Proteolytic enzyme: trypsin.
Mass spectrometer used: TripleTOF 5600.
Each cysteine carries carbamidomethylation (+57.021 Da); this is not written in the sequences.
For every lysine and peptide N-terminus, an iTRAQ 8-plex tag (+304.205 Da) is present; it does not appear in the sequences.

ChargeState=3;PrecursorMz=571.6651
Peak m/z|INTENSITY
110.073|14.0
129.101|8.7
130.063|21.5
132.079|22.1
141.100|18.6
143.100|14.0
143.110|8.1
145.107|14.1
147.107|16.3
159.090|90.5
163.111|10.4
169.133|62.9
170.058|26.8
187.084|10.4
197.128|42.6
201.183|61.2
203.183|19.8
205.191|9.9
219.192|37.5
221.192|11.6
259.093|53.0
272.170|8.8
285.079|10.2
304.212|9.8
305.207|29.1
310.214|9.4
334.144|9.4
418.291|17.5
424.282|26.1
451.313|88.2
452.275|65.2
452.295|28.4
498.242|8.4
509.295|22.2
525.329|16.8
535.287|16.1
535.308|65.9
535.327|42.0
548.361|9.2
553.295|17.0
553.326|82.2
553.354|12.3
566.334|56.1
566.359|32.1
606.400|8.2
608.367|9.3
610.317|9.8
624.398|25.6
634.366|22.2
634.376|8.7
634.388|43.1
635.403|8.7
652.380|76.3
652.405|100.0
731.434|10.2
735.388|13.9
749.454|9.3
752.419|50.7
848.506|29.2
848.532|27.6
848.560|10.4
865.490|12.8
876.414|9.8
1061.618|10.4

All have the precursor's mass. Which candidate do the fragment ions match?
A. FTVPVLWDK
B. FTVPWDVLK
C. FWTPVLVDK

Best fit: A
How many b and y ions does each candidate match? 10 for A, 6 for B and 3 for C.

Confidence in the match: 0.99
Peak labels: y1 +K at 451.313, y2 +D at 566.334, y3 +W at 752.419, y4 +L at 865.490, y6 +PV at 1061.618, b1 +F at 452.275, b2 +T at 553.326, b3 +V at 652.405, b4 +P at 749.454, b5 +V at 848.506, y3-NH3 at 735.388, b2-H2O at 535.327, b3-H2O at 634.388, b4-H2O at 731.434, a1 at 424.282, a2 at 525.329, a3 at 624.398, internal VP-CO at 169.133, internal VP at 197.128, internal PVL at 310.214, W immonium at 159.090, whole tag at 305.207